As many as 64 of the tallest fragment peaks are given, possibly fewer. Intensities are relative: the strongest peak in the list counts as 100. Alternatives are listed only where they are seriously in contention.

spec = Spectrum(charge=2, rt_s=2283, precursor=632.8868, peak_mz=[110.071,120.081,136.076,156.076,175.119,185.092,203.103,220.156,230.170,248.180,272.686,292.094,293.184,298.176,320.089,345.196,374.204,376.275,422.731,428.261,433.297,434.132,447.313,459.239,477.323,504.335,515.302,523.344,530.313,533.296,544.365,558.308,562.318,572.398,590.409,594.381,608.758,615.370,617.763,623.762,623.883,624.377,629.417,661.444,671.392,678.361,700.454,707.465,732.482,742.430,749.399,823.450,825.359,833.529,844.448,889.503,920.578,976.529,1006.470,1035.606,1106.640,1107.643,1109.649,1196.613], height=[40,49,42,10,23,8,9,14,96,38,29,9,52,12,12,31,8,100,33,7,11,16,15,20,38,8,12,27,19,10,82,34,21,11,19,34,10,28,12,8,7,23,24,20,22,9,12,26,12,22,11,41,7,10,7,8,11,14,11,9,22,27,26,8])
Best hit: (tmt)-DNVLAFK(tmt) (confidence 99%)
Formula: C53[13C]8H99N11[15N]2O15
Calculated monoisotopic mass: 1263.7593 Da
Mass error: -0.2 ppm
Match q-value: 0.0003
Protein: Histidinol-phosphate aminotransferase (hisC, A0ABX6NED2)
Residues: 118-124
Observed mass: 1263.759 Da
Matched peaks:
imm F: 120.081
whole tag: 230.170
b1: 345.196
y1: 376.275
b2: 459.239
y2: 523.344
a3: 530.313
b3: 558.308
y3: 594.381
precursor-H2O²⁺: 623.883
precursor-NH3²⁺: 624.377
b4: 671.392
y4: 707.465
b5: 742.430
b6: 889.503
y6: 920.578

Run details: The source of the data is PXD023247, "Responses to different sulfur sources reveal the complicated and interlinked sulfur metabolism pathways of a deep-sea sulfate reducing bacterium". The sample originates from Oceanidesulfovibrio marinus. Conditions of this sample: run type: fraction series; strain: CS1; material: cells. The digestion used trypsin. MS2 spectra: HCD, acquired on Q Exactive Plus.